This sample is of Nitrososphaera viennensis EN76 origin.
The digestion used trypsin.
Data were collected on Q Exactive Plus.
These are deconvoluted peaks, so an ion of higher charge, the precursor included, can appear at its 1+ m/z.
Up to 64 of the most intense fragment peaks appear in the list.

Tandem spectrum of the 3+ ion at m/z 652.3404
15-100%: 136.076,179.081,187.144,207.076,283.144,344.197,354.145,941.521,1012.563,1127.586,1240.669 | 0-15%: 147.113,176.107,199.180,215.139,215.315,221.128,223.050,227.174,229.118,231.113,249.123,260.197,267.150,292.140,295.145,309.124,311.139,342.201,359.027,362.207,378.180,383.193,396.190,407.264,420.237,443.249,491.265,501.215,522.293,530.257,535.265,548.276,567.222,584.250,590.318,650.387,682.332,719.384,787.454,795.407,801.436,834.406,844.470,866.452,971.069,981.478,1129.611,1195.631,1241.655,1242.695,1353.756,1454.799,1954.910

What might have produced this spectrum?
  (carb)-YFFTLIDAPGHKDFIK (0.85)

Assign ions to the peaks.
179.08 a1; 136.08 imm. Y; 941.52 y8; 207.08 b1; 1127.59 y10; 1012.56 y9; 354.15 b2; 1240.67 y11; 344.20 FTL-H2O internal; 187.14 TL-CO internal; 215.14 TL internal; 1353.76 y12; 249.12 FT internal; 1454.80 y13; 267.15 FF-CO internal; 231.11 FT-H2O internal; 396.19 FFT internal; 147.11 y1; 295.15 FF internal; 378.18 FFT-H2O internal; 342.20 LID internal; 229.12 ID internal; 199.18 LI-CO internal; 844.47 y7; 407.26 y3; 866.45 y15-NH3++; 221.13 FT-CO internal; 801.44 y14++; 260.20 y2; 650.39 y5; 362.21 FTL internal; 584.25 b4-H2O; 227.17 LI internal; 420.24 PGHK internal; 787.45 y6; 443.25 TLID internal; 719.38 y13-NH3++; 535.27 PGHKD internal; 682.33 PGHKDF internal; 522.29 y4; 501.22 b3; 292.14 PGH internal